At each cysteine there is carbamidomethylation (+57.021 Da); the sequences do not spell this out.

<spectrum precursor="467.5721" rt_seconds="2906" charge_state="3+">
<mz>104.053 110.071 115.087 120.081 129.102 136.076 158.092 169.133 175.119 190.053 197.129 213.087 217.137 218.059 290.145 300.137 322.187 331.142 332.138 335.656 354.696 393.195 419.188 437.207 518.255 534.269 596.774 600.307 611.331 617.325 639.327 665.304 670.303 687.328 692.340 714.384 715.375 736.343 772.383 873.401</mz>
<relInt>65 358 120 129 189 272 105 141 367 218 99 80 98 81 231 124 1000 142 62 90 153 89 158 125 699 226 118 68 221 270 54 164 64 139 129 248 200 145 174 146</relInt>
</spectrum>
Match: CGIKPMPVVEDR
Estimated confidence: 0.99
Other candidates: none
Formula: C59H101N17O18S2; Monoisotopic mass: 1399.6952 Da; Error: -0.5 ppm; Cleavages seen: 8 of 11; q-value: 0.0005; Organism: Drosophila melanogaster; Neutral mass: 1399.694 Da
Peak identities:
- 104.053: imm. M
- 158.092: y1-NH3
- 175.119: y1
- 218.059: b2
- 290.145: y2
- 331.142: b3
- 335.656: b6-NH3^2+
- 419.188: y3
- 518.255: y4
- 617.325: y5
- 670.303: b6-NH3
- 687.328: b6
- 714.384: y6

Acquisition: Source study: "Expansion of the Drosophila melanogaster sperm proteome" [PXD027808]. The sample was prepared from Drosophila melanogaster. The sample: strain: w1118; material: sperm from seminal vesicles; time: 7 days old; medium: cornmeal medium. Cleaved with trypsin. Run on Q Exactive.